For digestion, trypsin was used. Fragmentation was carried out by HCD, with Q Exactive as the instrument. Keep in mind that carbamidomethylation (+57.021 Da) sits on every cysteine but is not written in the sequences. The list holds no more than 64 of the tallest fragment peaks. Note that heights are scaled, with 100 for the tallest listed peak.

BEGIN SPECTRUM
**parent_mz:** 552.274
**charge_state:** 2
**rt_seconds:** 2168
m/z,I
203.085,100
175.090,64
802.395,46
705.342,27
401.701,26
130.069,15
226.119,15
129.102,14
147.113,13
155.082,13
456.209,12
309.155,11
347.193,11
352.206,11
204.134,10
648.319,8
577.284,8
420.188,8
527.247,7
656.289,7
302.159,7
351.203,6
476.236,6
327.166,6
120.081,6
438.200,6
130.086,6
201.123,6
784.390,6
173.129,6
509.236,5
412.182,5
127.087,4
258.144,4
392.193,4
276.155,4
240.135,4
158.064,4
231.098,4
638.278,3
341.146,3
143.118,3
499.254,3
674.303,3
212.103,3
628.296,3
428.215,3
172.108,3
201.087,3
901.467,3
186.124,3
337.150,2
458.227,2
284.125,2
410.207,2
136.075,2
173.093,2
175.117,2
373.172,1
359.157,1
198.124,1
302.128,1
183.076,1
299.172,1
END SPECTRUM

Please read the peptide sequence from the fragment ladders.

Precursor m/z = 552.274, charge = 2+, neutral mass = 1102.533 Da.

Here is the y series, read from the C-terminus and starting from water plus a proton (19.018):
y1 147.113: +128.095 = K
y2 276.155: +129.042 = E
y3 347.193: +71.038 = A
y4 476.236: +129.043 = E
y5 577.284: +101.048 = T
y6 648.319: +71.035 = A
y7 705.342: +57.023 = G
y8 802.395: +97.053 = P
y9 901.467: +99.072 = V
End of the y ladder to MH+: 202.07 = perhaps A + M, or D + S (order unknown)

So far the sequence reads [202.07 Da]VPGATEAEK, with masses in place of the unread parts.

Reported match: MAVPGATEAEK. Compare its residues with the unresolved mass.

202.07 Da is MA, whose residues add up to 202.078.
The whole peptide comes to 1102.533 Da, against 1102.533 measured.

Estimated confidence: very high
Ion assignments:
127.087,internal PG-CO
129.102,y1-H2O
130.086,y1-NH3
147.113,y1
155.082,internal PG
173.093,internal AT
175.090,a2
183.076,internal EA-H2O
201.087,internal EA
203.085,b2
226.119,internal PGA
231.098,internal TE
258.144,y2-H2O
276.155,y2
327.166,internal PGAT
347.193,y3
359.157,internal GATE
373.172,internal ATEA
401.701,y8++
456.209,internal PGATE
458.227,y4-H2O
476.236,y4
527.247,internal PGATEA
577.284,y5
648.319,y6
705.342,y7
784.390,y8-H2O
802.395,y8
901.467,y9